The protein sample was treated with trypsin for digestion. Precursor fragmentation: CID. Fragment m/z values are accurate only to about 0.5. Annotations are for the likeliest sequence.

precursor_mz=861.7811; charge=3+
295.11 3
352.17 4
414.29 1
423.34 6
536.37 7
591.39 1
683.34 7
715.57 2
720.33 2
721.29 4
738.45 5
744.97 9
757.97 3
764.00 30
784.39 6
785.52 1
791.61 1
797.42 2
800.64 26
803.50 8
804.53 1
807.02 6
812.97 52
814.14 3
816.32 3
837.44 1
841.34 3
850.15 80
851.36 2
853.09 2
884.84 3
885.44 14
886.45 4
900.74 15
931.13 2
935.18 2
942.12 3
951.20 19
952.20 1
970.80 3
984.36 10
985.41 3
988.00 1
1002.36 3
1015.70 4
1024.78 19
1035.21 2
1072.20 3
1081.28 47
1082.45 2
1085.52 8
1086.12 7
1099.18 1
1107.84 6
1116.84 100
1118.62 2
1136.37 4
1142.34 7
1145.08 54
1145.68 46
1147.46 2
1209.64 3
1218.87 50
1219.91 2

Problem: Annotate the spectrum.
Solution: y2 +FE 295.11 | y3 +G 352.17 | y4 +A 423.34 | y5 +L 536.37 | y6 +F 683.34 | y7 +T 784.39 | y8 +T 885.44 | y18(2+) 970.80 | y20(2+) +TE 1085.52 | y21(2+) +I 1142.34 | b8 816.32 | b10 +DA 1002.36 | b15(2+) 800.64 | b16(2+) +V 850.15 | b17(2+) +T 900.74 | b18(2+) +T 951.20 | b19(2+) +F 1024.78 | b20(2+) +L 1081.28 | b21(2+) +A 1116.84 | b21(3+) 744.97 | b22(2+) +G 1145.08 | b22(3+) 764.00 | b23(2+) +F 1218.87 | b23(3+) 812.97 | b18-18(2+) 942.12 | b20-18(2+) 1072.20 | b23-18(2+) 1209.64 | y9 or b10-18 984.36 | y7 M+1 785.52 | y8 M+1 886.45

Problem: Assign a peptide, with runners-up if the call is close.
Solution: DGQITEATDAKLKEVVTTFLAGFE
Est. probability: 99%

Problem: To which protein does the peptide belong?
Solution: ATP synthase subunit alpha (CGI_10024501, K1R6Z7), residues 530 to 553 (shared; other genes: 4).

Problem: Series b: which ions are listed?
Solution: b8, b10, b15, b16, b17, b18, b19, b20, b21, b22 and b23.

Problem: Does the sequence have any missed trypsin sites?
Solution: Missed sites: 2, after K11 and K13.

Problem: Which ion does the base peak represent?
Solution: m/z 1116.84 is b21(2+): the first 21 residues (DGQITEATDAKLKEVVTTFLA), charge 2+.